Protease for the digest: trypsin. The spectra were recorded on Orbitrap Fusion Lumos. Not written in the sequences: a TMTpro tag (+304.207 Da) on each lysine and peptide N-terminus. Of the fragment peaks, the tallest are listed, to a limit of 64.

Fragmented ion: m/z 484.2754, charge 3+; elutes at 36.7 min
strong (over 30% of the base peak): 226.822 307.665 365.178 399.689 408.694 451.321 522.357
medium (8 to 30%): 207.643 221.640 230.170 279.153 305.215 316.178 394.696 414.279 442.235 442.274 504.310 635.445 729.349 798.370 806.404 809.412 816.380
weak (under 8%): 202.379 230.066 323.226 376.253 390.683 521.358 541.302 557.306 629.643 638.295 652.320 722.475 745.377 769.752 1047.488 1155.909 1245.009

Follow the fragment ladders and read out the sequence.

The precursor appears at m/z 484.2754 with charge 3+; its neutral mass is 1449.804 Da.

y ladder, starting at 19.018 for water plus a proton, read from the C-terminus:
y1 451.321: +432.303 = K(+304.21)
y2 522.357: +71.036 = A
y3 635.445: +113.088 = L/I
y4 722.475: +87.030 = S
Taking the last y ion from MH+ leaves 728.34 = an unread stretch

b series, read from the N-terminus, starting from a proton (1.007):
b1 442.274: +441.267 = H with the terminal +304.21
b2 557.306: +115.032 = D
b4 729.349: +172.043 = tentatively D + G, order unknown
b5 816.380: +87.031 = S
The gap from the last b ion to the whole peptide (MH+, less water) is 616.42, which corresponds to an unread stretch

Combined: HD[gap 172.043]SLAK. These steps give only the mass of each gap. Read L as L or I.

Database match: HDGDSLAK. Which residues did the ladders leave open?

172.043 Da is GD, whose residues add up to 172.048.
The whole peptide comes to 1449.807 Da, against 1449.804 measured.

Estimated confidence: almost certain
Peaks accounted for: 221.640 b1 2+; 279.153 b2 2+; 305.215 intact tag; 307.665 b3 2+; 365.178 b4 2+; 399.689 b5-H2O 2+; 408.694 b5 2+; 414.279 a1; 442.274 b1; 451.321 y1; 522.357 y2; 557.306 b2; 635.445 y3; 722.475 y4; 729.349 b4; 798.370 b5-H2O; 816.380 b5